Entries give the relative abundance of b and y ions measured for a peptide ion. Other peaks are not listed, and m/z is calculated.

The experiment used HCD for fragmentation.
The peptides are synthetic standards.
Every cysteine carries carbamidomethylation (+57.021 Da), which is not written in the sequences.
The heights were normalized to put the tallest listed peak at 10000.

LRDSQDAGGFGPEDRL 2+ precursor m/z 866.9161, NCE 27
270.192 (I=700) "b(2)"
288.203 (I=3601) "y(2)"
385.219 (I=1700) "b(3)"
403.230 (I=1700) "y(3)"
472.251 (I=200) "b(4)"
600.310 (I=200) "b(5)"
629.325 (I=300) "y(5)"
686.347 (I=600) "y(6)"
715.337 (I=5400) "b(6)"
786.374 (I=300) "b(7)"
801.369 (I=1300) "b(15)++"
810.374 (I=10000) "y(15)++"
833.415 (I=300) "y(7)"
843.396 (I=300) "b(8)"
890.437 (I=200) "y(8)"
900.417 (I=300) "b(9)"
947.458 (I=700) "y(9)"
1018.495 (I=4099) "y(10)"
1047.485 (I=500) "b(10)"
1104.507 (I=500) "b(11)"
1133.522 (I=300) "y(11)"
1261.581 (I=100) "y(12)"
1330.602 (I=900) "b(13)"
1348.613 (I=800) "y(13)"
1445.629 (I=1600) "b(14)"
1463.640 (I=600) "y(14)"

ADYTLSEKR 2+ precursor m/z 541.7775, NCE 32
175.119 (I=3501) "y(1)"
187.071 (I=2300) "b(2)"
260.148 (I=200) "y(4)++"
303.214 (I=3101) "y(2)"
316.690 (I=1000) "y(5)++"
350.135 (I=1801) "b(3)"
367.214 (I=2400) "y(6)++"
432.257 (I=1400) "y(3)"
448.745 (I=7002) "y(7)++"
451.182 (I=2000) "b(4)"
506.259 (I=2700) "y(8)++"
519.289 (I=9902) "y(4)"
564.266 (I=200) "b(5)"
632.373 (I=10000) "y(5)"
733.420 (I=9902) "y(6)"
896.484 (I=3000) "y(7)"
908.436 (I=200) "b(8)"
1011.511 (I=700) "y(8)"

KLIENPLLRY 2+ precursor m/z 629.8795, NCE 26
182.081 (I=484) "y(1)"
242.186 (I=4193) "b(2)"
338.182 (I=1935) "y(2)"
355.270 (I=4031) "b(3)"
451.266 (I=968) "y(3)"
484.313 (I=2742) "b(4)"
509.290 (I=484) "y(8)++"
539.343 (I=5161) "b(9)++"
564.350 (I=323) "y(4)"
565.832 (I=645) "y(9)++"
598.356 (I=1290) "b(5)"
661.403 (I=7417) "y(5)"
775.446 (I=5000) "y(6)"
808.493 (I=484) "b(7)"
904.489 (I=5969) "y(7)"
921.577 (I=645) "b(8)"
1017.573 (I=10000) "y(8)"
1130.657 (I=6126) "y(9)"

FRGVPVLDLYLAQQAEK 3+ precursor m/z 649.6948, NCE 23
147.113 (I=1400) "y(1)"
276.155 (I=1100) "y(2)"
279.163 (I=400) "b(5)++"
328.698 (I=200) "b(6)++"
337.677 (I=100) "y(6)++"
347.193 (I=1000) "y(3)"
385.240 (I=900) "b(7)++"
394.219 (I=1000) "y(7)++"
442.753 (I=3701) "b(8)++"
460.267 (I=1100) "b(4)"
475.251 (I=1300) "y(4)"
475.751 (I=1700) "y(8)++"
499.295 (I=5601) "b(9)++"
532.293 (I=500) "y(9)++"
580.827 (I=4399) "b(10)++"
603.310 (I=3401) "y(5)"
637.369 (I=2300) "b(11)++"
646.348 (I=100) "y(11)++"
656.388 (I=2100) "b(6)"
672.887 (I=1200) "b(12)++"
674.347 (I=10000) "y(6)"
736.917 (I=300) "b(13)++"
744.409 (I=200) "y(13)++"
769.472 (I=1100) "b(7)"
787.431 (I=7900) "y(7)"
800.946 (I=500) "b(14)++"
822.454 (I=200) "y(15)++"
836.464 (I=700) "b(15)++"
884.499 (I=5698) "b(8)"
900.986 (I=500) "b(16)++"
950.494 (I=4900) "y(8)"
997.583 (I=4500) "b(9)"
1063.578 (I=500) "y(9)"
1160.646 (I=2300) "b(10)"
1178.605 (I=900) "y(10)"
1273.730 (I=200) "b(11)"
1291.689 (I=200) "y(11)"
1344.767 (I=200) "b(12)"

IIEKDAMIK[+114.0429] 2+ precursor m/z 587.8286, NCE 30
227.175 (I=2000) "b(2)"
261.156 (I=10000) "y(1)"
356.218 (I=400) "b(3)"
374.240 (I=3101) "y(2)"
484.313 (I=200) "b(4)"
505.280 (I=600) "y(3)"
576.317 (I=300) "y(4)"
599.340 (I=700) "b(5)"
670.377 (I=1100) "b(6)"
691.344 (I=300) "y(5)"
801.417 (I=3799) "b(7)"
819.439 (I=1300) "y(6)"
914.502 (I=3000) "b(8)"
948.482 (I=4800) "y(7)"
1061.566 (I=1500) "y(8)"

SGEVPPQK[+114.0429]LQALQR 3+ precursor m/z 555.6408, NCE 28
145.061 (I=500) "b(2)"
175.119 (I=100) "y(1)"
274.103 (I=2700) "b(3)"
373.172 (I=600) "b(4)"
416.262 (I=100) "y(3)"
487.299 (I=500) "y(4)"
598.349 (I=1100) "y(9)++"
615.357 (I=600) "y(5)"
646.875 (I=10000) "y(10)++"
696.410 (I=500) "y(11)++"
728.441 (I=200) "y(6)"
1195.691 (I=200) "y(9)"

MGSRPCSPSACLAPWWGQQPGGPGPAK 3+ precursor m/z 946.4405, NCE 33
147.113 (I=300) "y(1)"
189.069 (I=100) "b(2)"
218.150 (I=200) "y(2)"
276.101 (I=100) "b(3)"
315.203 (I=600) "y(3)"
372.224 (I=300) "y(4)"
432.202 (I=600) "b(4)"
437.189 (I=200) "b(8)++"
469.277 (I=2200) "y(5)"
480.705 (I=400) "b(9)++"
516.224 (I=600) "b(10)++"
526.298 (I=1400) "y(6)"
583.320 (I=800) "y(7)"
596.239 (I=900) "b(11)++"
652.781 (I=400) "b(12)++"
680.373 (I=10000) "y(8)"
688.299 (I=300) "b(13)++"
689.286 (I=300) "b(6)"
731.865 (I=700) "y(14)++"
736.826 (I=100) "b(14)++"
776.318 (I=900) "b(7)"
808.431 (I=500) "y(9)"
873.371 (I=200) "b(8)"
936.490 (I=300) "y(10)"
960.403 (I=400) "b(9)"
993.511 (I=3799) "y(11)"
1031.440 (I=1700) "b(10)"
1179.591 (I=2700) "y(12)"
1191.470 (I=1100) "b(11)"
1304.554 (I=800) "b(12)"
1365.670 (I=300) "y(13)"
1375.592 (I=3501) "b(13)"
1462.723 (I=2200) "y(14)"
1533.760 (I=200) "y(15)"
1658.724 (I=200) "b(15)"

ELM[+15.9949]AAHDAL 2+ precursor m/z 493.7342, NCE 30
132.102 (I=5142) "y(1)"
203.139 (I=1428) "y(2)"
243.134 (I=2000) "b(2)"
372.671 (I=3428) "y(7)++"
390.169 (I=714) "b(3)"
428.187 (I=428) "b(8)++"
429.213 (I=2000) "y(8)++"
455.225 (I=5288) "y(4)"
526.262 (I=3572) "y(5)"
597.299 (I=10000) "y(6)"
669.302 (I=286) "b(6)"
744.334 (I=7715) "y(7)"
784.329 (I=286) "b(7)"
855.367 (I=571) "b(8)"

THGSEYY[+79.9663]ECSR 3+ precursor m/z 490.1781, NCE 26
175.119 (I=1400) "y(1)"
211.594 (I=500) "y(3)++"
239.114 (I=1500) "b(2)"
256.609 (I=200) "b(5)++"
262.151 (I=2800) "y(2)"
276.116 (I=500) "y(4)++"
296.135 (I=300) "b(3)"
338.140 (I=100) "b(6)++"
383.167 (I=900) "b(4)"
397.631 (I=500) "y(5)++"
422.182 (I=7700) "y(3)"
459.655 (I=900) "b(7)++"
479.162 (I=3201) "y(6)++"
512.210 (I=6001) "b(5)"
524.176 (I=200) "b(8)++"
551.224 (I=10000) "y(4)"
675.273 (I=6699) "b(6)"
794.254 (I=7300) "y(5)"
918.303 (I=1899) "b(7)"
957.317 (I=300) "y(6)"
1047.346 (I=700) "b(8)"

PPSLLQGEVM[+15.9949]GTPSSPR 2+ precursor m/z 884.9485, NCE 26
175.119 (I=200) "y(1)"
195.113 (I=800) "b(2)"
272.172 (I=2300) "y(2)"
282.145 (I=1899) "b(3)"
359.204 (I=1100) "y(3)"
395.229 (I=4500) "b(4)"
446.236 (I=300) "y(4)"
508.313 (I=6099) "b(5)"
543.289 (I=10000) "y(5)"
631.296 (I=300) "y(12)++"
636.372 (I=5400) "b(6)"
644.336 (I=800) "y(6)"
687.838 (I=700) "y(13)++"
693.393 (I=600) "b(7)"
701.358 (I=3301) "y(7)"
787.896 (I=900) "y(15)++"
822.436 (I=3101) "b(8)"
836.422 (I=10000) "y(16)++"
848.393 (I=3101) "y(8)"
921.504 (I=2600) "b(9)"
947.461 (I=2700) "y(9)"
1068.539 (I=1400) "b(10)"
1076.504 (I=1000) "y(10)"
1125.561 (I=300) "b(11)"
1133.526 (I=6699) "y(11)"
1226.609 (I=2900) "b(12)"
1261.584 (I=5098) "y(12)"
1374.668 (I=2200) "y(13)"
1487.752 (I=600) "y(14)"
1497.725 (I=300) "b(15)"
1574.784 (I=700) "y(15)"

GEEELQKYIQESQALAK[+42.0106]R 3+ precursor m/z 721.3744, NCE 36
175.119 (I=3501) "y(1)"
187.071 (I=5298) "b(2)"
316.114 (I=1899) "b(3)"
345.224 (I=1700) "y(2)"
416.262 (I=6001) "y(3)"
445.157 (I=1700) "b(4)"
529.346 (I=7202) "y(4)"
558.241 (I=1200) "b(5)"
600.383 (I=10000) "y(5)"
686.299 (I=1100) "b(6)"
728.441 (I=4199) "y(6)"
738.912 (I=400) "y(12)++"
814.394 (I=600) "b(7)"
815.473 (I=6802) "y(7)"
944.516 (I=5400) "y(8)"
977.457 (I=3401) "b(8)"
1072.575 (I=4199) "y(9)"
1090.542 (I=1300) "b(9)"
1185.659 (I=1700) "y(10)"
1348.722 (I=1500) "y(11)"